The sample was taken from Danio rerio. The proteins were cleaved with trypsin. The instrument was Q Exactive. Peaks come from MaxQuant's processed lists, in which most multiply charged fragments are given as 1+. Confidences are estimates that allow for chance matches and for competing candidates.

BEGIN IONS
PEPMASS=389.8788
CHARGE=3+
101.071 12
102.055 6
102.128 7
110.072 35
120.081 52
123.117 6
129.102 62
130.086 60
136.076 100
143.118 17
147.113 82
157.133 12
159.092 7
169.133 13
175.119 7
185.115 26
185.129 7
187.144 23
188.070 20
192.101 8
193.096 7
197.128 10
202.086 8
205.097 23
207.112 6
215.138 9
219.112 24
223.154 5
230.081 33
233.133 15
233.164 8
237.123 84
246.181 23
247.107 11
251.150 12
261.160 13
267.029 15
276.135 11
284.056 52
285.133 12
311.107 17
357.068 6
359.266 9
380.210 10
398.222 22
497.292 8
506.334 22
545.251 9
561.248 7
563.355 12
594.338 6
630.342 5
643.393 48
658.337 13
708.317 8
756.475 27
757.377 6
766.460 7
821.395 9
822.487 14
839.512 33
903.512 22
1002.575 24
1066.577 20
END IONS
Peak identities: y1 +K (147.113) | y2 +V (246.181) | y3 +L (359.266) | y4 +F (506.334) | y5 +H (643.393) | y6 +I (756.475) | y7 +M[+15.9949] (903.512) | y8 +Y (1066.577) | y1-H2O (129.102) | y1-NH3 (130.086) | y7-CH4SO (839.512) | y8-CH4SO (1002.575) | b2-H2O (247.107) | a2 (237.123) | int. IH-CO (223.154) | int. FL-CO (233.164) | int. IH (251.150) | int. FL (261.160) | int. HF (285.133) | int. YM[+15.9949] (311.107) | int. IHF (398.222) | int. M[+15.9949]IHF (545.251) | int. YM[+15.9949]IH (561.248) | Imm-H (110.072) | Imm-F (120.081) | Imm-Y (136.076)
First choice: TYM[+15.9949]IHFLVK [99%]
Molecular formula: C56H86N12O13S | Precursor mass error: -1.1 ppm | Matched intensity: 63% | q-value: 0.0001 | Source protein: Basal cell adhesion molecule isoform 1 precursor (bcam, A0AB13A3N4) | Observed mass: 1166.615 Da